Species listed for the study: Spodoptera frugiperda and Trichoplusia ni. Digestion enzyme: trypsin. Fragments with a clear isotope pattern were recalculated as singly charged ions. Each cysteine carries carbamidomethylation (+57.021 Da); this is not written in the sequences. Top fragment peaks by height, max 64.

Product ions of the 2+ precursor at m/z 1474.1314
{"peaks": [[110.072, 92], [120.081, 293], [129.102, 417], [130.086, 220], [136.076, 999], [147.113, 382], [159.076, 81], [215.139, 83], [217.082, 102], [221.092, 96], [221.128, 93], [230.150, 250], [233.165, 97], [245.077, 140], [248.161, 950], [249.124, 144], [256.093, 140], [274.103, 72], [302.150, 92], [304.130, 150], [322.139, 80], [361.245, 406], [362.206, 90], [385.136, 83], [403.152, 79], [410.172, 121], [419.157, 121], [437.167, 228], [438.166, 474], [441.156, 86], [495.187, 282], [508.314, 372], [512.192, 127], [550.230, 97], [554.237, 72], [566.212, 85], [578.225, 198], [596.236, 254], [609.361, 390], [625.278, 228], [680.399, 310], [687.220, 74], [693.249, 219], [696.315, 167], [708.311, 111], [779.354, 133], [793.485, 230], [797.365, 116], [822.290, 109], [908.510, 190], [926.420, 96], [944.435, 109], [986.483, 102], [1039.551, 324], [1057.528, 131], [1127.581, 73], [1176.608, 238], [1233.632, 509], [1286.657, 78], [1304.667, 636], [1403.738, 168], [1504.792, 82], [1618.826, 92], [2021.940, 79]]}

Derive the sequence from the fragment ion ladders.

The precursor ion at m/z 1474.1314 carries charge 2+, so its neutral mass is 2946.248 Da.

The y ions, taken from the C-terminus, build up from water plus a proton (19.018):
y1 147.113: +128.095 = K
y2 248.161: +101.048 = T
y3 361.245: +113.084 = L/I
y4 508.314: +147.069 = F
y5 609.361: +101.047 = T
y6 680.399: +71.038 = A
y7 793.485: +113.086 = L/I
y8 908.510: +115.025 = D
y9 1039.551: +131.041 = M
y10 1176.608: +137.057 = H
y11 1233.632: +57.024 = G
y12 1304.667: +71.035 = A
y13 1403.738: +99.071 = V
y14 1504.792: +101.054 = T
y15 1618.826: +114.034 = N
Last y ion to MH+: 1328.43 = a gap of unknown composition

Beginning at a proton (1.007), read the b ions from the N-terminus:
b ion 438.166: +437.159 = a gap of unknown composition
b ion 495.187: +57.021 = G
b ion 596.236: +101.049 = T

Given the precursor mass, the b ion at 596.236 and the y ion at 1618.826 break bonds that are 733.20 apart: a gap of unknown composition

Together the steps give [437.159]GT[733.20]NTVAGHMDLATFLTK, with each open stretch written as its mass. L stands for leucine or isoleucine, which have the same mass.

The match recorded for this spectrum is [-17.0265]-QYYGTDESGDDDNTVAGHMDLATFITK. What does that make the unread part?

- [-17.0265]-QYY: calculated 437.159, observed 437.159
- DESGDDD: calculated 733.204, observed 733.20
Calculated mass 2946.250 Da; observed 2946.248 Da.

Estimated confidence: 99%
Fragment ions: Imm-Y at 136.076, y2 at 248.161, y12 at 1304.667, y11 at 1233.632, b3 at 438.166, y1-H2O at 129.102, y3 at 361.245, y5 at 609.361, y1 at 147.113, y4 at 508.314, y9 at 1039.551, y6 at 680.399, Imm-F at 120.081, b4 at 495.187, b5 at 596.236, y2-H2O at 230.150, y10 at 1176.608, y7 at 793.485, int. YGTD at 437.167, y1-NH3 at 130.086, b6-H2O at 693.249, b5-H2O at 578.225, y8 at 908.510, y13 at 1403.738, int. YGT-H2O at 304.130, int. TF at 249.124, int. DE at 245.077, int. GTD-H2O at 256.093, a3 at 410.172, b7-H2O at 822.290, int. TD at 217.082, int. YG at 221.092, int. TF-CO at 221.128, Imm-H at 110.072, y15 at 1618.826, int. TFI at 362.206, int. GHMD at 441.156, int. IT at 215.139, y14 at 1504.792, int. GT at 159.076, int. YGT at 322.139, y12-H2O at 1286.657, int. GTD at 274.103